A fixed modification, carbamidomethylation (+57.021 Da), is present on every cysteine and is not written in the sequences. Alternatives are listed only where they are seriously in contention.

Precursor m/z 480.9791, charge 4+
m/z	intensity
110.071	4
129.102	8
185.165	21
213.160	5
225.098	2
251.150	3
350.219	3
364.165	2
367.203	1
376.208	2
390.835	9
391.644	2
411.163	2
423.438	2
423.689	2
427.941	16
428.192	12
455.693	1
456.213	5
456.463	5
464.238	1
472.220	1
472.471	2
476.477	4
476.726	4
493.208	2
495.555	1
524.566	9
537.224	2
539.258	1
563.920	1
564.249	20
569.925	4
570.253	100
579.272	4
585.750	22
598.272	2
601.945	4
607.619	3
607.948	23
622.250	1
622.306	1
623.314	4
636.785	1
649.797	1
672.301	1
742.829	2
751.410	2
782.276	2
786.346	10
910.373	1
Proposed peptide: VIHSGEKPYKCEECGK [confident, 99%]
Molecular formula: C81H129N23O27S2
Explained intensity: 86%
Measured neutral mass: 1919.887 Da
Residues whose order the peaks leave open: G5-E6, C14-K16
Peak assignments: 570.253 is y14+++ | 607.948 is y15+++ | 585.750 is y9++ | 185.165 is a2 | 427.941 is y14++++ | 428.192 is y14++++ isotope | 786.346 is y13++ | 390.835 is y9+++ | 524.566 is y13+++ | 129.102 is y1-H2O | 456.213 is y15++++ | 456.463 is y15++++ isotope | 213.160 is b2 | 623.314 is b6 | 476.477 is parent-H2O++++ | 476.726 is parent-NH3++++ | 110.071 is imm(H) | 350.219 is b3 | 251.150 is int IH | 364.165 is y3 | 742.829 is y12++ | 493.208 is y4 | 782.276 is y6 | 537.224 is y8++ | 411.163 is int HSGE | 391.644 is y6++ | 225.098 is int HS | 376.208 is b7++ | 751.410 is b7 | 622.250 is y5 | 455.693 is y7++ | 367.203 is b7-H2O++ | 649.797 is y10++ | 910.373 is y7 | 495.555 is y12+++

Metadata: Experimental condition: run type: standard. Which fragmentation method? HCD. The peptides are synthetic standards.